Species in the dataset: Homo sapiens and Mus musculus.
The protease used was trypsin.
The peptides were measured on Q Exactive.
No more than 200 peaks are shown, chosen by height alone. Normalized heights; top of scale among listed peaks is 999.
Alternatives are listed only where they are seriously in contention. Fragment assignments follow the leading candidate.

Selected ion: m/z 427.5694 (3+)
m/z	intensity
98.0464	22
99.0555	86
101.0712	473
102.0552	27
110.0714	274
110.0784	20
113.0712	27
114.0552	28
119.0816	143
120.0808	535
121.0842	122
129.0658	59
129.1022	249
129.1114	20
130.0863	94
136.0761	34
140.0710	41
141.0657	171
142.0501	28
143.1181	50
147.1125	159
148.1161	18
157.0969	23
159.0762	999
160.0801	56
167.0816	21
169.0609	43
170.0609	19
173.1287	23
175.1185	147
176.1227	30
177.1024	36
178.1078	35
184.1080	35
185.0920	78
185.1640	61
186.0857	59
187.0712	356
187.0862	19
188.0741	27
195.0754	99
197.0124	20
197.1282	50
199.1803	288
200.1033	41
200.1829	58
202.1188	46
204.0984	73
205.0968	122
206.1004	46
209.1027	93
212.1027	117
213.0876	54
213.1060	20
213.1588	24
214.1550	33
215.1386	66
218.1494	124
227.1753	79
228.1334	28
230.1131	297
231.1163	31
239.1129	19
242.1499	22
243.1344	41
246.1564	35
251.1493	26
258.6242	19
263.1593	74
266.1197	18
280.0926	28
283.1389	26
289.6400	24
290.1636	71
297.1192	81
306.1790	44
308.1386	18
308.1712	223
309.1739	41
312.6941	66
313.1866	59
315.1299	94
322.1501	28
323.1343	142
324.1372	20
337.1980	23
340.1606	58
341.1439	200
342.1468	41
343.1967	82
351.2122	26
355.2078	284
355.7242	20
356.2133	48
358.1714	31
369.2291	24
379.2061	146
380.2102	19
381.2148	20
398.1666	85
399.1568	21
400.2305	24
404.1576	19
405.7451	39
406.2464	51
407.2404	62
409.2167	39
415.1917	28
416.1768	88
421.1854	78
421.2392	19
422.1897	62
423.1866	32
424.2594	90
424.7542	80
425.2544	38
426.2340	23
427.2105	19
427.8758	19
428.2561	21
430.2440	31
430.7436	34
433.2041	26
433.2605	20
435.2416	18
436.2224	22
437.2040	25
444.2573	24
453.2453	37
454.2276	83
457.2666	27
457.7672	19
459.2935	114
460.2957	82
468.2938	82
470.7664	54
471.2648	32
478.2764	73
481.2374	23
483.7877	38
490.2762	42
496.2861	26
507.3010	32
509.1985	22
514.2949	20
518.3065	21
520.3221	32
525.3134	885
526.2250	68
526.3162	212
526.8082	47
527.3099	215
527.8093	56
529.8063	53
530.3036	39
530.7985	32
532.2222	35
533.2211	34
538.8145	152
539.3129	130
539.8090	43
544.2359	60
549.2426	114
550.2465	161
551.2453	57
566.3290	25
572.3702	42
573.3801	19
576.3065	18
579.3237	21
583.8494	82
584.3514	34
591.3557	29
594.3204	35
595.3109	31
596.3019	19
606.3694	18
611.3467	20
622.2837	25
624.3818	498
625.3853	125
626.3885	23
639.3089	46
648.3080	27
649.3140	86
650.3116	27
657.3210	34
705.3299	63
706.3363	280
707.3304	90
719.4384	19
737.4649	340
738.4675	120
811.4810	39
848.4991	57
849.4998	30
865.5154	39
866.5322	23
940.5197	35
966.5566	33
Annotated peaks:
y1 +K: 147.1125
y2 +A: 218.1494
y3 +H: 355.2078
y4 +L: 468.2938
y5 +G: 525.3134
y5^2: 263.1593
y6 +V: 624.3818
y6^2: 312.6941
y7 +L: 737.4649
y8 +Q: 865.5154
y9^2 +T: 483.7877
b2 +DA: 187.0712
b3 +Q: 315.1299
b4 +T: 416.1768
b5 +Q: 544.2359
b6 +L: 657.3210
y1-18: 129.1022
y1-17: 130.0863
y3-18: 337.1980
y8-17: 848.4991
y8-17^2: 424.7542
y10-18^2: 538.8145
b2-18: 169.0609
b3-18: 297.1192
b4-18: 398.1666
b5-18: 526.2250
b6-18: 639.3089
a2: 159.0762
internal-VG: 157.0969
internal-LV-28: 185.1640
internal-AQ: 200.1033
internal-QT-28: 202.1188
internal-HA: 209.1027
internal-QT-18: 212.1027
internal-LV: 213.1588
internal-QL-28: 214.1550
internal-QT: 230.1131
internal-QL: 242.1499
internal-LH: 251.1493
internal-GLH: 308.1712
internal-QTQ-18: 340.1606
internal-TQL: 343.1967
internal-QTQ: 358.1714
internal-GLHA: 379.2061
internal-VGLH: 407.2404
immonium Q: 101.0712
immonium H: 110.0714
y1+i: 148.1161
a2+i: 160.0801
b2+i: 188.0741
internal-QT-18+i: 213.1060
internal-QT+i: 231.1163
internal-GLH+i: 309.1739
y3+i: 356.2133
internal-GLHA+i: 380.2102
y8-17^2+i: 425.2544
y5+i: 526.3162
y10-18^2+i: 539.3129
y6+i: 625.3853
y6+2i: 626.3885
y7+i: 738.4675
y8-17+i: 849.4998
First choice: DAQTQLVGLHAK
Est. probability: 0.99
Modified residues: none
Chemical formula: C55H93N17O18
Theoretical neutral mass: 1279.6884 Da
Precursor error: -1.6 ppm
Matched intensity: 53%
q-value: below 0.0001
Taxon: Homo sapiens
Precursor neutral mass: 1279.686 Da
Likely also present: FGVQMDR, 2+, precursor 426.70. Ions: y1 175.1185, b2 205.0968, y3 421.1854, y4 549.2426, y5 648.3080, y6 705.3299